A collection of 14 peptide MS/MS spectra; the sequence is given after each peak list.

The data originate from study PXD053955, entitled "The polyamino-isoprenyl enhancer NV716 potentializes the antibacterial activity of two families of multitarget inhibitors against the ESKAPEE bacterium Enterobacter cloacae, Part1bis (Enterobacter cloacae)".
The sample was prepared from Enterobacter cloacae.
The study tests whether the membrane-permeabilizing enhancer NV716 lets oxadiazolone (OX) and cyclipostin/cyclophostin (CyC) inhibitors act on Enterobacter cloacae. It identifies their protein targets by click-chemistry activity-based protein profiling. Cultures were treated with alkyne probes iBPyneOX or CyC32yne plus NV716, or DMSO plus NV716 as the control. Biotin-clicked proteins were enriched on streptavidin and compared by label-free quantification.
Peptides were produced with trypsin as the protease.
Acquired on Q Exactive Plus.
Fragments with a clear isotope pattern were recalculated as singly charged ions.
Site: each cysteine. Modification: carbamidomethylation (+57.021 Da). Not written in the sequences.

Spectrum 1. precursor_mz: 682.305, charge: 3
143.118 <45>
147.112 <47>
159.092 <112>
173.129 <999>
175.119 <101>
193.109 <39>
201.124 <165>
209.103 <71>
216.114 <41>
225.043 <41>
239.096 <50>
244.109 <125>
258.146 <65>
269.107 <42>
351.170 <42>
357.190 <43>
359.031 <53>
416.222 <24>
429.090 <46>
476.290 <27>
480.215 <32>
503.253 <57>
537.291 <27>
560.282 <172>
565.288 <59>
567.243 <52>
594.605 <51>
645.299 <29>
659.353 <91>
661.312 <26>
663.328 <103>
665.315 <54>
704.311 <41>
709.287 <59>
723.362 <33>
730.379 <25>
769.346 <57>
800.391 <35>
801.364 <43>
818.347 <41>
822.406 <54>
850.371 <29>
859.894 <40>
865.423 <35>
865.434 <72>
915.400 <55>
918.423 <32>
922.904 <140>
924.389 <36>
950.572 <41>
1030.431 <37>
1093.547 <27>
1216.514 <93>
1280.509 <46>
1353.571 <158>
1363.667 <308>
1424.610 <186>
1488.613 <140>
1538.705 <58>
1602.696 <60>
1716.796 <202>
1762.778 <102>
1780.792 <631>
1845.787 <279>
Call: TVGWIAHWNEM(ox)HSEGM(ox)K, 98%
Explained peaks: 173.129 a2+ | 1780.792 y15-CH4SO+ | 1424.610 y12-CH4SO+ | 201.124 b2+ | 1353.571 y11-CH4SO+ | 922.904 y15++ | 1488.613 y12+ | 159.092 Imm-W | 1216.514 y10-CH4SO+ | 258.146 b3+ | 709.287 y11++ | 567.243 y5+ | 147.112 y1+ | 1280.509 y10+ | 357.190 int. GWI | 351.170 y3+ | 704.311 y6+ | 1030.431 y9-CH4SO+ | 480.215 y4+

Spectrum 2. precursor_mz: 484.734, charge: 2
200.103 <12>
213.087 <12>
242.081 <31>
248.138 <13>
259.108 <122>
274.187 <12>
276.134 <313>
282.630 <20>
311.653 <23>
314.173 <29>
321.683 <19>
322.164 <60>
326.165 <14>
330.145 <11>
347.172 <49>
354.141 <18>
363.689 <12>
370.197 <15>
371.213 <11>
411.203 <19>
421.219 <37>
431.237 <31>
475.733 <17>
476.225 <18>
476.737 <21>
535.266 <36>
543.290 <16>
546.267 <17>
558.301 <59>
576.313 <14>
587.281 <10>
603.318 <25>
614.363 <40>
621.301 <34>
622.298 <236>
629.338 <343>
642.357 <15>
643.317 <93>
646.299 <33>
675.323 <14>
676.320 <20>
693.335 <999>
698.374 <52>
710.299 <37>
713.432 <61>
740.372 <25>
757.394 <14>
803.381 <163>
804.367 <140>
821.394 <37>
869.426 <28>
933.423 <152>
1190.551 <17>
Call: FQASNM(ox)VR, 99%
Explained peaks: 693.335 y6+ | 629.338 y6-CH4SO+ | 276.134 b2+ | 622.298 y5+ | 803.381 y7-H2O+ | 804.367 y7-NH3+ | 259.108 b2-NH3+ | 558.301 y5-CH4SO+ | 347.172 b3+ | 821.394 y7+ | 421.219 y3+ | 535.266 y4+ | 311.653 y5++ | 411.203 y7++ | 476.225 p-NH3++ | 475.733 p-H2O++ | 675.323 y6-H2O+ | 757.394 y7-CH4SO+ | 248.138 a2+ | 200.103 int. QA | 274.187 y2+ | 330.145 b3-NH3+

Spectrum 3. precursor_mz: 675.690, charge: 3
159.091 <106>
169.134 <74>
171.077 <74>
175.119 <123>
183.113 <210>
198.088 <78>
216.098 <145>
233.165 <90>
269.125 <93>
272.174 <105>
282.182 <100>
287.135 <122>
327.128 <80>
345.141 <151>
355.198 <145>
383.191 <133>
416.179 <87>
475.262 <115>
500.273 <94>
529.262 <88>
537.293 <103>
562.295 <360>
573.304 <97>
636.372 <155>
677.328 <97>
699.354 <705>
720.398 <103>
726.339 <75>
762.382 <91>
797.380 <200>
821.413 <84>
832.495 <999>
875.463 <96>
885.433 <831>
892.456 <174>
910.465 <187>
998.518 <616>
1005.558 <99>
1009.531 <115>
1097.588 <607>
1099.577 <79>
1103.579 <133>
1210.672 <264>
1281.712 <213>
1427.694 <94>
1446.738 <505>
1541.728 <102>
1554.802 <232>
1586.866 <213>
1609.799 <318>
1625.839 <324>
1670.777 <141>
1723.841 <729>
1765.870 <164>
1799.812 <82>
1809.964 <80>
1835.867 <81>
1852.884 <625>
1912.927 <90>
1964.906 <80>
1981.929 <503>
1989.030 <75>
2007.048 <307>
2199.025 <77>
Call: QSALADSAAIVLWHSATQR, 99%
Explained peaks: 885.433 y7+ | 699.354 y6+ | 998.518 y8+ | 1097.588 y9+ | 1446.738 b14-NH3+ | 562.295 y5+ | 1625.839 y15+ | 1210.672 y10+ | 1554.802 y14+ | 1281.712 y11+ | 797.380 b9-H2O+ | 910.465 b10-H2O+ | 345.141 int. ADSA | 216.098 b2+ | 383.191 b4-NH3+ | 175.119 y1+ | 287.135 b3+ | 1009.531 b11-H2O+ | 475.262 y4+ | 159.091 Imm-W | 720.398 y13++ | 269.125 b3-H2O+ | 1809.964 y17+ | 198.088 b2-H2O+ | 726.339 b8-H2O+

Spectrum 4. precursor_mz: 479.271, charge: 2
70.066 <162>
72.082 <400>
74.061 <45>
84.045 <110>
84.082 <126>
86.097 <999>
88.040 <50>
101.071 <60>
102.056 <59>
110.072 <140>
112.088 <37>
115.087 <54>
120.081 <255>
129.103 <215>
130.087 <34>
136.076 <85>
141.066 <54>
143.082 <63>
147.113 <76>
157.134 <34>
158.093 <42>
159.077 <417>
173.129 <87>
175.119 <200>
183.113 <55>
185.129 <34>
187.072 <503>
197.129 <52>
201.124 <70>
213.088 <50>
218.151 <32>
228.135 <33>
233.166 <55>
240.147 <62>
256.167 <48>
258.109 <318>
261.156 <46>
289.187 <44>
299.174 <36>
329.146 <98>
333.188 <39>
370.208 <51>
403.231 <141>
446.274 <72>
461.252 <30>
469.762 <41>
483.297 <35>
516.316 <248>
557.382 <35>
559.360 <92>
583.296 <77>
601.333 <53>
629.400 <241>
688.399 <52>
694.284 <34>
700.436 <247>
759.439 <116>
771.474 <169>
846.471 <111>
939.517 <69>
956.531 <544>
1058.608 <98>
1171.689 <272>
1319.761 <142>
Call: DAAAIINAAK, 99%
Explained peaks: 86.097 Imm-L/I | 187.072 b2+ | 159.077 a2+ | 258.109 b3+ | 516.316 y5+ | 700.436 y7+ | 629.400 y6+ | 129.103 y1-H2O+ | 771.474 y8+ | 403.231 y4+ | 84.082 Imm-K-NH3 | 329.146 b4+ | 147.113 y1+ | 201.124 y2-NH3+ | 143.082 int. AA | 115.087 int. AA-CO | 370.208 int. INAA | 88.040 a1+ | 256.167 int. AAI | 289.187 y3+ | 299.174 int. INA | 130.087 y1-NH3+ | 157.134 int. AI-CO | 185.129 int. AI | 228.135 int. IN | 218.151 y2+

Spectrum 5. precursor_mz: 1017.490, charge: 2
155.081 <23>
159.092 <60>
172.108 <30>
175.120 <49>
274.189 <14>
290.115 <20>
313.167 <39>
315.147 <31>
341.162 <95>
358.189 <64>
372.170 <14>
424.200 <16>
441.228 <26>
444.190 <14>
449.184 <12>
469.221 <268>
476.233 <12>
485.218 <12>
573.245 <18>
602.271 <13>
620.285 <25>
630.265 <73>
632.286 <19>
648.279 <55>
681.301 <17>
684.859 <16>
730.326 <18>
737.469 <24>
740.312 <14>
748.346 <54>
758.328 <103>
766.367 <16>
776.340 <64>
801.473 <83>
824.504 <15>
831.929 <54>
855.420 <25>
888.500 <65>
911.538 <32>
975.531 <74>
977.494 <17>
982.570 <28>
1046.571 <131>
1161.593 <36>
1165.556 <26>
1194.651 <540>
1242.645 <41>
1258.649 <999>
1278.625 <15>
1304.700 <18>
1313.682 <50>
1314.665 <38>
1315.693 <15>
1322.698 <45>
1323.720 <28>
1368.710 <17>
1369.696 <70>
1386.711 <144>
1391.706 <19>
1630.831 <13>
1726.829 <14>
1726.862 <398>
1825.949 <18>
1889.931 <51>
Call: GSYPGWQPDASSPVM(ox)ALVR, 99%
Explained peaks: 1258.649 y12+ | 1194.651 y12-CH4SO+ | 1726.862 y16+ | 469.221 int. PGWQ | 1386.711 y13+ | 1046.571 y10+ | 758.328 b7-H2O+ | 341.162 int. PGW | 801.473 y7+ | 975.531 y9+ | 630.265 b6-H2O+ | 888.500 y8+ | 776.340 b7+ | 159.092 Imm-W | 648.279 b6+ | 748.346 a7+ | 1889.931 y17+ | 175.120 y1+ | 1161.593 y11+ | 911.538 y9-CH4SO+ | 315.147 int. WQ | 982.570 y10-CH4SO+ | 620.285 a6+ | 855.420 y16-NH3++ | 737.469 y7-CH4SO+ | 155.081 int. PG | 290.115 b3-H2O+ | 681.301 int. PGWQPD | 1368.710 y13-H2O+ | 684.859 y13-H2O++ | 824.504 y8-CH4SO+ | 372.170 int. GWQ | 444.190 b5-H2O+ | 274.189 y2+

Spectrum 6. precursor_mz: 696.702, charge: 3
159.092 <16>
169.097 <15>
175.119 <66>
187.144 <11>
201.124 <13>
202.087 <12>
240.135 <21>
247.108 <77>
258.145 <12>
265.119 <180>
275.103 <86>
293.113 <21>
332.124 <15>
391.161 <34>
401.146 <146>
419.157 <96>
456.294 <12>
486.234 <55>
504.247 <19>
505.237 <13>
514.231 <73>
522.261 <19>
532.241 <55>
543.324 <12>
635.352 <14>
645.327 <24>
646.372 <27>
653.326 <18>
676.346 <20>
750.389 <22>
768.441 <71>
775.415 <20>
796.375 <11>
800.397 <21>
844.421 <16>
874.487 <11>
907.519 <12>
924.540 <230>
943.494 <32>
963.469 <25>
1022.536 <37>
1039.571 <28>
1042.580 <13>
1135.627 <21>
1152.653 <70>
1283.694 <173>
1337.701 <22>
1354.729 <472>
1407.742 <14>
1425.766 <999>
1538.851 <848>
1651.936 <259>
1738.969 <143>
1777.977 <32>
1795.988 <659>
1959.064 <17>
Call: EYGSLLAAMIDRPQSPALR, 99%
Explained peaks: 1425.766 y13+ | 1538.851 y14+ | 1795.988 y17+ | 1354.729 y12+ | 1651.936 y15+ | 924.540 y8+ | 265.119 a2+ | 1283.694 y11+ | 1738.969 y16+ | 419.157 b4-H2O+ | 275.103 b2-H2O+ | 768.441 y7+ | 1152.653 y10+ | 175.119 y1+ | 532.241 b5-H2O+ | 1022.536 y9-NH3+ | 1777.977 y17-H2O+ | 1039.571 y9+ | 645.327 b6-H2O+ | 1337.701 y12-NH3+ | 1135.627 y10-NH3+ | 240.135 int. GSL-H2O | 293.113 b2+ | 1959.064 y18+ | 332.124 b3-H2O+ | 169.097 int. PA | 201.124 int. SL | 456.294 y4+ | 907.519 y8-NH3+ | 543.324 y5+ | 258.145 int. GSL

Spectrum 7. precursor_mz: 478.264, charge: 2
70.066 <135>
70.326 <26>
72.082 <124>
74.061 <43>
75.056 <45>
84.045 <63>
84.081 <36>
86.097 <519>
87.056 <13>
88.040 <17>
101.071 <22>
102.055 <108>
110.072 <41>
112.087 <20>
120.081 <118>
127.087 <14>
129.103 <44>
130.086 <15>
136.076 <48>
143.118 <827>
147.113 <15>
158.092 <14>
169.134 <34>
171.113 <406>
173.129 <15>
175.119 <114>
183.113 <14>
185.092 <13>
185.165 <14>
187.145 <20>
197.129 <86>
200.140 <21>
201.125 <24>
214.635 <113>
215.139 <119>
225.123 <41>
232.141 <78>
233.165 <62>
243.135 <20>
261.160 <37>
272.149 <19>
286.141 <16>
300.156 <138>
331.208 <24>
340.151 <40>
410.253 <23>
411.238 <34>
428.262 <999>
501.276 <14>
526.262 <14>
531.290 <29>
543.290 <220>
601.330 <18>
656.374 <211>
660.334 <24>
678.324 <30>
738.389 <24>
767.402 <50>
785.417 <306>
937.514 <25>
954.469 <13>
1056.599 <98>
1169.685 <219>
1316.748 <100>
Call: GIEIDPVGR, 99%
Explained peaks: 428.262 y4+ | 143.118 a2+ | 86.097 Imm-L/I | 171.113 b2+ | 785.417 y7+ | 543.290 y5+ | 656.374 y6+ | 300.156 b3+ | 70.066 Imm-P | 72.082 Imm-V | 215.139 int. IE-CO | 175.119 y1+ | 214.635 y4++ | 102.055 Imm-E | 197.129 int. PV | 232.141 y2+ | 84.045 Imm-E-H2O | 767.402 y7-H2O+ | 225.123 int. IE-H2O | 169.134 int. PV-CO | 411.238 y4-NH3+ | 331.208 y3+ | 410.253 y4-H2O+ | 243.135 int. IE | 112.087 Imm-R-NH3 | 272.149 y5++ | 88.040 Imm-D | 526.262 y5-NH3+ | 158.092 y1-NH3+

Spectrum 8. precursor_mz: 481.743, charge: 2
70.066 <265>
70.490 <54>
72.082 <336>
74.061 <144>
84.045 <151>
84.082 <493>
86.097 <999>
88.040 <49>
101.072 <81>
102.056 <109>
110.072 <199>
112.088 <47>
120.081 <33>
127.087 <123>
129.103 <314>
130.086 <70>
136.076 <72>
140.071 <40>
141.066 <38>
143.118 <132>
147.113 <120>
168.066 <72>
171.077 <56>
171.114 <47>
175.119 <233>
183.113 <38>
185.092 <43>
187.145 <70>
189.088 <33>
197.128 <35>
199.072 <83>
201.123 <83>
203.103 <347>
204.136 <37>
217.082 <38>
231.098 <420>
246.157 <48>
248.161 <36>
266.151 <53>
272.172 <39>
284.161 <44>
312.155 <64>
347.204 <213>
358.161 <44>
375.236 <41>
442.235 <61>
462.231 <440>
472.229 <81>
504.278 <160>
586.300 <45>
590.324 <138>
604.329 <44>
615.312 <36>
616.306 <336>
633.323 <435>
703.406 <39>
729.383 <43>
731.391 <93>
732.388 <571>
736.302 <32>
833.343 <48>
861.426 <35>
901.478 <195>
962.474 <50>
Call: TEVEEVTR, 99%
Explained peaks: 732.388 y6+ | 633.323 y5+ | 231.098 b2+ | 203.103 a2+ | 72.082 Imm-V | 175.119 y1+ | 504.278 y4+ | 84.045 Imm-E-H2O | 74.061 a1+ | 102.056 Imm-E | 312.155 b3-H2O+ | 962.474 p+ | 112.088 Imm-R-NH3 | 358.161 int. EVE | 375.236 y3+ | 615.312 y5-H2O+ | 861.426 y7+

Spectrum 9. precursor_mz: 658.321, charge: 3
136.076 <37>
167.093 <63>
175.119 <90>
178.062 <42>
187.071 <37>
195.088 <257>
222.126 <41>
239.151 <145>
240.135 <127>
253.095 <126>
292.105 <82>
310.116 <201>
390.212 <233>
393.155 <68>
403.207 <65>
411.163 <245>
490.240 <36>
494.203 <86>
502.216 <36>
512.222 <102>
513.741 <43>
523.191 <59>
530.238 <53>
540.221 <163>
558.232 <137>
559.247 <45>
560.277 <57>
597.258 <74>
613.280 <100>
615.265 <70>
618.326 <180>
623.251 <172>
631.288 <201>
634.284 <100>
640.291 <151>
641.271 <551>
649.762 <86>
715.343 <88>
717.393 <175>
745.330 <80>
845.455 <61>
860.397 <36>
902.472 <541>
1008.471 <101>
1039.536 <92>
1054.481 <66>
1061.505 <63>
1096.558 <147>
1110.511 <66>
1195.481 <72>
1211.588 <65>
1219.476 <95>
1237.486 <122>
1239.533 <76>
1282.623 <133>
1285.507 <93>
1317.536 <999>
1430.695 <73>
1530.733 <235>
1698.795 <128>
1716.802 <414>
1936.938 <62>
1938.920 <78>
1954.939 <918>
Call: QKGETFADGHGQVLDTNR, 99%
Explained peaks: 902.472 y8+ | 1716.802 y16+ | 1530.733 y14+ | 390.212 y3+ | 310.116 int. DGH | 618.326 y5+ | 717.393 y6+ | 1096.558 y10+ | 239.151 b2-H2O+ | 1282.623 y12+ | 1698.795 y16-H2O+ | 240.135 b2-NH3+ | 1039.536 y9+ | 175.119 y1+ | 715.343 y13++ | 1110.511 b11-H2O+ | 1211.588 y11+ | 845.455 y7+

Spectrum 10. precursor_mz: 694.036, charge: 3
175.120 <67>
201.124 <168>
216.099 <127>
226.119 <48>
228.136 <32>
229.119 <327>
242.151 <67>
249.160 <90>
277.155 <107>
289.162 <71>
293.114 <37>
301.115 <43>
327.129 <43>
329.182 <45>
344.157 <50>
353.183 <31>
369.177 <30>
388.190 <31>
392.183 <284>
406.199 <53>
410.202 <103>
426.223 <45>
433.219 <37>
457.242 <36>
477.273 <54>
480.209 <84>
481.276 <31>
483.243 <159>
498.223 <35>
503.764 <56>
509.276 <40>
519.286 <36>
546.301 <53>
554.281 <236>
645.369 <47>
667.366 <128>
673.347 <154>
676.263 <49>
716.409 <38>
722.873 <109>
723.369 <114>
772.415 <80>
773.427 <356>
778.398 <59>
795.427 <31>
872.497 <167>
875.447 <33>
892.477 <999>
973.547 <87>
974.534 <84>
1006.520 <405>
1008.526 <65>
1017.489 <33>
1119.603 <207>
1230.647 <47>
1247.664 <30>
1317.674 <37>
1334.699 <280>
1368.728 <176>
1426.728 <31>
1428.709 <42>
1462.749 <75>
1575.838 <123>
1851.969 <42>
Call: VEYLLQSQINPQLAGHGGR, 99%
Explained peaks: 892.477 y9+ | 1006.520 y10+ | 229.119 b2+ | 392.183 b3+ | 1334.699 y13+ | 554.281 y6+ | 1119.603 y11+ | 201.124 a2+ | 483.243 y5+ | 667.366 y7+ | 216.099 int. QS | 1575.838 y15+ | 723.369 y14-NH3++ | 722.873 y14-H2O++ | 277.155 int. YL | 249.160 int. YL-CO | 1462.749 y14+ | 289.162 y3+ | 242.151 int. LQ | 175.120 y1+ | 778.398 y8-NH3+ | 503.764 y10++ | 406.199 int. EYL | 344.157 int. QSQ | 226.119 int. PQ | 1230.647 y12-NH3+ | 329.182 int. LQS | 426.223 y4+ | 293.114 int. EY | 1317.674 y13-NH3+ | 519.286 int. EYLL | 457.242 int. LQSQ | 875.447 y9-NH3+ | 228.136 int. IN | 388.190 int. EYL-H2O | 795.427 y8+ | 1247.664 y12+

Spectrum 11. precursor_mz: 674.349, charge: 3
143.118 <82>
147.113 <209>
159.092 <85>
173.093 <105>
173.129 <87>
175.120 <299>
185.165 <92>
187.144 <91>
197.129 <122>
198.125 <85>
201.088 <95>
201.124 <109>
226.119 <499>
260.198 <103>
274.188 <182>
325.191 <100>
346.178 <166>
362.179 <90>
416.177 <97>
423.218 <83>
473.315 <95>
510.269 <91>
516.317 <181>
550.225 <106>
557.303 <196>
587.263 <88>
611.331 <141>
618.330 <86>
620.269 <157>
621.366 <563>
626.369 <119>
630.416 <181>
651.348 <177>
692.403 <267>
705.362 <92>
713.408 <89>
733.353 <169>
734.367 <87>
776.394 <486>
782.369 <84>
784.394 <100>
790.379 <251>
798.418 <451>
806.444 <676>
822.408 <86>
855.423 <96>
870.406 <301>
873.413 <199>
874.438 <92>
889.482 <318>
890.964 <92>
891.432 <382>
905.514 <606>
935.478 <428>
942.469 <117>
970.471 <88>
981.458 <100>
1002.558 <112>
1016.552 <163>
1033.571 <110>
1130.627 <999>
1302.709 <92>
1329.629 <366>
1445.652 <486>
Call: DGKDFGIGTPQVNAPYTLK, 99%
Explained peaks: 1130.627 y10+ | 806.444 y7+ | 905.514 y8+ | 621.366 y5+ | 226.119 int. PQ | 891.432 b9+ | 692.403 y6+ | 790.379 b8+ | 147.113 y1+ | 873.413 b9-H2O+ | 557.303 y10-NH3++ | 733.353 b7+ | 1016.552 y9-NH3+ | 620.269 b6+ | 1033.571 y9+ | 260.198 y2+ | 325.191 int. PQV | 416.177 b4+ | 705.362 a7+ | 510.269 int. PQVNA | 970.471 b10-H2O+ | 198.125 int. PQ-CO

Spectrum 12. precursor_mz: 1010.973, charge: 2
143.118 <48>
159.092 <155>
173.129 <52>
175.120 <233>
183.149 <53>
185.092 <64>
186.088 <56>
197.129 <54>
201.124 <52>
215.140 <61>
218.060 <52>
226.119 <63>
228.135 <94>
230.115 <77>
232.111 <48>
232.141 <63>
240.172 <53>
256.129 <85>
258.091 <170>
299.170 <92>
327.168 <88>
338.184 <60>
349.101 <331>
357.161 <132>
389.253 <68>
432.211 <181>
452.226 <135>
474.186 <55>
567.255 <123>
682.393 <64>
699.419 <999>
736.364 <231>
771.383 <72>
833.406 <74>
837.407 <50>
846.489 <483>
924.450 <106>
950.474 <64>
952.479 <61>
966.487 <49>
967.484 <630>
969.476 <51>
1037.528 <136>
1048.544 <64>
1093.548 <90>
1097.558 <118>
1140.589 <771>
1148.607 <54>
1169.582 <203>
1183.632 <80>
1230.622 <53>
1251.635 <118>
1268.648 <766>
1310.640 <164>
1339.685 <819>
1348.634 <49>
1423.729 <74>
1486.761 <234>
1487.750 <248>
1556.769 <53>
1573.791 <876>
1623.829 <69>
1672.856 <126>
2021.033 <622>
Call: MGCVSFAQMYFPGGVITR, 99%
Explained peaks: 699.419 y7+ | 1573.791 y14+ | 1339.685 y12+ | 1140.589 y10+ | 1268.648 y11+ | 846.489 y8+ | 349.101 b3+ | 1486.761 y13+ | 175.120 y1+ | 1672.856 y15+ | 1251.635 y11-NH3+ | 389.253 y3+ | 682.393 y7-NH3+ | 215.140 int. IT | 197.129 int. IT-H2O | 1556.769 y14-NH3+ | 218.060 int. GC

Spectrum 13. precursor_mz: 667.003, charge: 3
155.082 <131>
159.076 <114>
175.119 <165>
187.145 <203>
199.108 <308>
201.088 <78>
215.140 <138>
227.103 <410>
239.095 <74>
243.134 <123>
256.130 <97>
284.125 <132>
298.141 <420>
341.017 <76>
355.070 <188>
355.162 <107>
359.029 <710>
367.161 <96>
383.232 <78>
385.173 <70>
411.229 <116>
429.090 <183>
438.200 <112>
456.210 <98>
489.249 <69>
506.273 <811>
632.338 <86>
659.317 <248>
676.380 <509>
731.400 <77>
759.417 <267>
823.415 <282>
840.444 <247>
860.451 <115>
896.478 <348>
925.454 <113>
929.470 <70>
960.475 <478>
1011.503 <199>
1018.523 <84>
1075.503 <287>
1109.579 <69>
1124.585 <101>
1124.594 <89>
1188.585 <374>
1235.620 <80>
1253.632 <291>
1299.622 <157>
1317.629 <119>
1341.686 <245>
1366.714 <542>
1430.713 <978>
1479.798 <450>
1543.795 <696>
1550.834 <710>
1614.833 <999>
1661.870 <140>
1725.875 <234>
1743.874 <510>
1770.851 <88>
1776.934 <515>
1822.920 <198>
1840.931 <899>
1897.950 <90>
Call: TGPEAILELDHM(ox)GLPFSR, 99%
Explained peaks: 1614.833 y14+ | 1430.713 y12+ | 1840.931 y16+ | 506.273 y4+ | 1550.834 y14-CH4SO+ | 1543.795 y13+ | 1366.714 y12-CH4SO+ | 1776.934 y16-CH4SO+ | 1743.874 y15+ | 676.380 y6+ | 960.475 y8+ | 1479.798 y13-CH4SO+ | 298.141 int. PEA | 227.103 int. PE | 1188.585 y10+ | 896.478 y8-CH4SO+ | 199.108 int. PE-CO | 1253.632 y11-CH4SO+ | 1075.503 y9+ | 823.415 y7+ | 759.417 y7-CH4SO+ | 659.317 y11++ | 1725.875 y15-H2O+ | 1011.503 y9-CH4SO+ | 1822.920 y16-H2O+ | 175.119 y1+ | 1299.622 y11-H2O+ | 215.140 int. LE-CO | 284.125 int. GPE | 155.082 int. GP | 243.134 int. LE | 1317.629 y11+ | 159.076 b2+ | 438.200 b5-H2O+ | 355.162 int. GPEA | 1124.585 y10-CH4SO+ | 456.210 b5+ | 256.130 b3+ | 367.161 b4-H2O+ | 1897.950 y17+ | 201.088 int. EA | 385.173 b4+ | 489.249 y4-NH3+

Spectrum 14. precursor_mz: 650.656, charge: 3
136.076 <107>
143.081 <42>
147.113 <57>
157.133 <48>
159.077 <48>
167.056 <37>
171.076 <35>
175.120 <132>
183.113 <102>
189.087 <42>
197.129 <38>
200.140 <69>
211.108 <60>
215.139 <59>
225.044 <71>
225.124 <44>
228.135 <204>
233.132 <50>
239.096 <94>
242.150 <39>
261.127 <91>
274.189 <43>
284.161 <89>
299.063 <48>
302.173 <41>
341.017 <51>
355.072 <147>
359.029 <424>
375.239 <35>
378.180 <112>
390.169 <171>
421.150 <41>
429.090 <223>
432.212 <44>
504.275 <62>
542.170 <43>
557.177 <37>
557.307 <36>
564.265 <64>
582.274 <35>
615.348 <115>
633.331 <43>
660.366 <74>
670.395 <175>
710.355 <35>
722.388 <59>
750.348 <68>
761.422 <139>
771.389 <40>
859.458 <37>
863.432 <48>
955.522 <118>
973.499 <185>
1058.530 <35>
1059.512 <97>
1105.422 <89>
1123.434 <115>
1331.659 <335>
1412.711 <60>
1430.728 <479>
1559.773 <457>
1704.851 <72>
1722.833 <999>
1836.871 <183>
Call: LNYEVSRDPDTGVEVTR, 99%
Explained peaks: 1722.833 y15+ | 1430.728 y13+ | 1559.773 y14+ | 1331.659 y12+ | 228.135 b2+ | 973.499 y9+ | 1836.871 y16+ | 761.422 y7+ | 175.120 y1+ | 136.076 Imm-Y | 660.366 y6+ | 200.140 a2+ | 504.275 y4+ | 1412.711 y13-H2O+ | 211.108 b2-NH3+ | 159.077 int. TG | 771.389 y14-H2O++ | 375.239 y3+